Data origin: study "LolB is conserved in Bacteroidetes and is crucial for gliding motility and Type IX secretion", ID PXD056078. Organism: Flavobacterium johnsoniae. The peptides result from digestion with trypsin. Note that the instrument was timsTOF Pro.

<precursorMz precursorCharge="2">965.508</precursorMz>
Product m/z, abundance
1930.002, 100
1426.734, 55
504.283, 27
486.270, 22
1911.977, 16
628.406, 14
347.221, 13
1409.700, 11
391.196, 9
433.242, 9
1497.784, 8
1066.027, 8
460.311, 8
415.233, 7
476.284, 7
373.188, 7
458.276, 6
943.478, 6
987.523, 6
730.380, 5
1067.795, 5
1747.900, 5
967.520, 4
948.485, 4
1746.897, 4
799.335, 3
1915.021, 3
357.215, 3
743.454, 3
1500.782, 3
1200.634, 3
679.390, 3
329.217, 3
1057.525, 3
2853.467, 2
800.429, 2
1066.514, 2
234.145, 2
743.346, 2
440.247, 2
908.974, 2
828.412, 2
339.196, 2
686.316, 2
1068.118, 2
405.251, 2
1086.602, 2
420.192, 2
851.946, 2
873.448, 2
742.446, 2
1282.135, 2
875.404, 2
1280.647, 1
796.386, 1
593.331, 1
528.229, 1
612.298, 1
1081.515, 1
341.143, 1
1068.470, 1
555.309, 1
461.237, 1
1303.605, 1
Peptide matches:
1) LAFTAPENVNMNPAILSK (almost certain, 99%)
Theoretical neutral mass: 1929.0030 Da | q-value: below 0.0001 | From protein: beta-N-acetylhexosaminidase (SAMN05444388_102381, A0A1M5J4G6) | Protein positions: 577-594
Marked peaks:
234.145  y2 +SK
460.311  y4 +IL
628.406  y6 +PA
742.446  y7 +N
987.523  y9 +NM
1086.602  y10 +V
1200.634  y11 +N
1426.734  y13 +PE
1497.784  y14 +A
873.448  y16 2+ +FT
908.974  y17 2+ +A
433.242  b4
504.283  b5 +A
730.380  b7 +PE
943.478  b9 +NV
1057.525  b10 +N
329.217  y3-H2O
1409.700  y13-NH3
415.233  b4-H2O
486.270  b5-H2O
405.251  a4
476.284  a5
1930.002  precursor
341.143  PEN internal
391.196  AFTA internal